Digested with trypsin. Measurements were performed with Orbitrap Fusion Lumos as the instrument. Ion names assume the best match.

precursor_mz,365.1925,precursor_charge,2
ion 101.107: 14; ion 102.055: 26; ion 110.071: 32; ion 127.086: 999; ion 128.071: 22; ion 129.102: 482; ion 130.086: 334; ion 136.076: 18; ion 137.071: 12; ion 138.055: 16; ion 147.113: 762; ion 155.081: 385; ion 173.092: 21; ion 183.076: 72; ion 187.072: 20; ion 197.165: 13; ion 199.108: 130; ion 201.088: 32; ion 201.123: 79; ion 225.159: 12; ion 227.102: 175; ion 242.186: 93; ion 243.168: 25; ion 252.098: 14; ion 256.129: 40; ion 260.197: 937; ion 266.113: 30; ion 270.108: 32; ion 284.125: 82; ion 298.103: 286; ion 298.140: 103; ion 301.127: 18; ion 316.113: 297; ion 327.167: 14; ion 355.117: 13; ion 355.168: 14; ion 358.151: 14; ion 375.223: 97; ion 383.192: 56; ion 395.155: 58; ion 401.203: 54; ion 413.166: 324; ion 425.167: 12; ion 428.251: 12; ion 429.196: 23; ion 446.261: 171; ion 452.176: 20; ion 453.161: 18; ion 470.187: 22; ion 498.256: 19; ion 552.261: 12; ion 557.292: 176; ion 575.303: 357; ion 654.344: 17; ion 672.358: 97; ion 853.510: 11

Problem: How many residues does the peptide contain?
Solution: Peptide length = 7 residues.

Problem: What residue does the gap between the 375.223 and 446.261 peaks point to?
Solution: The separation is 71.038, consistent with alanine (A) at residue mass 71.037.

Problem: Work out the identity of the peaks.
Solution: 147.113 = y1 +K, 260.197 = y2 +I, 375.223 = y3 +D, 446.261 = y4 +A, 575.303 = y5 +E, 672.358 = y6 +P, 155.081 = b2 +GP, 284.125 = b3 +E, 470.187 = b5 +AD, 129.102 = y1-18, 130.086 = y1-17, 242.186 = y2-18, 243.168 = y2-17, 428.251 = y4-18, 557.292 = y5-18, 654.344 = y6-18, 137.071 = b2-18, 266.113 = b3-18, 452.176 = b5-18, 127.086 = a2, 256.129 = a3, 173.092 = internal EA-28, 183.076 = internal EA-18, 187.072 = internal AD, 199.108 = internal PE-28, 201.088 = internal EA, 227.102 = internal PE, 298.103 = internal EAD-18, 298.140 = internal PEA, 316.113 = internal EAD, 413.166 = internal PEAD, 429.196 = internal EADI, 101.107 = Imm-K, 102.055 = Imm-E

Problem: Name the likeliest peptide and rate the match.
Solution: GPEADIK
Reliability: 0.99
Lower-ranked matches: nothing close

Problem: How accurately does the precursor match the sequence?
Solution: 0.0 ppm, based on a calculated m/z of 365.1925.

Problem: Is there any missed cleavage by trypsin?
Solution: Missed cleavages: none.

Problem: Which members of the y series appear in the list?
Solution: y1, y2, y3, y4, y5 and y6.